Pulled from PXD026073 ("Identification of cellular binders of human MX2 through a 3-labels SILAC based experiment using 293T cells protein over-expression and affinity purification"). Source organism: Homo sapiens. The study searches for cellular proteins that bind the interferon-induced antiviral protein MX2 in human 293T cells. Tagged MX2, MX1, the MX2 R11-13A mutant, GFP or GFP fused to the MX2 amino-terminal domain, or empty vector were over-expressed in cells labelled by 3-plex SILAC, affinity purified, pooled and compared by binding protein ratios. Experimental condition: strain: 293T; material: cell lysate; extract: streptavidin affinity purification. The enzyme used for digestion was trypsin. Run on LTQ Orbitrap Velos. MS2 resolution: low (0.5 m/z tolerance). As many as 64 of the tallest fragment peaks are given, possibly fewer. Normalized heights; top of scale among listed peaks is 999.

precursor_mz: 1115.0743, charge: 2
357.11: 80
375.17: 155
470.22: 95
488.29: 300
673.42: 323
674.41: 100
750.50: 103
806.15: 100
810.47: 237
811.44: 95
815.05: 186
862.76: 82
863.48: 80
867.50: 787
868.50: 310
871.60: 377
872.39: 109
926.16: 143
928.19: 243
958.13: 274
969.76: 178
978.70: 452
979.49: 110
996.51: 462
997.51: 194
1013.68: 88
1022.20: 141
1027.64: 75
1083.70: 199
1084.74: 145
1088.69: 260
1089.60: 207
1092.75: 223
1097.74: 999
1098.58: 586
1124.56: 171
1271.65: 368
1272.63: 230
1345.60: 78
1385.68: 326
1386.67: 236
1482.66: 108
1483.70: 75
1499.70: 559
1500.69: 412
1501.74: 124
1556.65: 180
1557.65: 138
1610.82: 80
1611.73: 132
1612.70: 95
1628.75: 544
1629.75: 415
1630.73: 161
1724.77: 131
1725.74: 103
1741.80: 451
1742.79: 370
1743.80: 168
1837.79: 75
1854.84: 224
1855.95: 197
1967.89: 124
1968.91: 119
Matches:
- WSTIIENNFQEGHK[+57.0215]ILSR: medium
Measured neutral mass: 2228.134 Da
Peak annotations:
357.11 b3-H2O
375.17 b3 or y3
470.22 b4-H2O or y4-H2O
488.29 y4
673.42 y5
674.41 y5 isotope
750.50 y12 2+
810.47 y6
811.44 y6 isotope
815.05 y13 2+
867.50 y7
868.50 y7 isotope
871.60 y14 2+ or b14 2+
928.19 y15 2+ or b15 2+
978.70 y16 2+
996.51 y8
997.51 y8 isotope
1022.20 y17 2+
1124.56 y9
1271.65 y10
1272.63 y10 isotope
1345.60 b11-NH3
1385.68 y11
1386.67 y11 isotope
1482.66 y12-NH3
1483.70 y12-NH3 isotope
1499.70 y12
1500.69 y12 isotope
1556.65 b13
1557.65 b13 isotope
1610.82 y13-H2O
1611.73 y13-NH3
1612.70 y13-NH3 isotope
1628.75 y13
1629.75 y13 isotope
1724.77 b14-NH3
1725.74 b14-NH3 isotope
1741.80 y14 or b14
1837.79 b15-NH3
1854.84 b15
1855.95 b15 isotope
1967.89 b16
1968.91 b16 isotope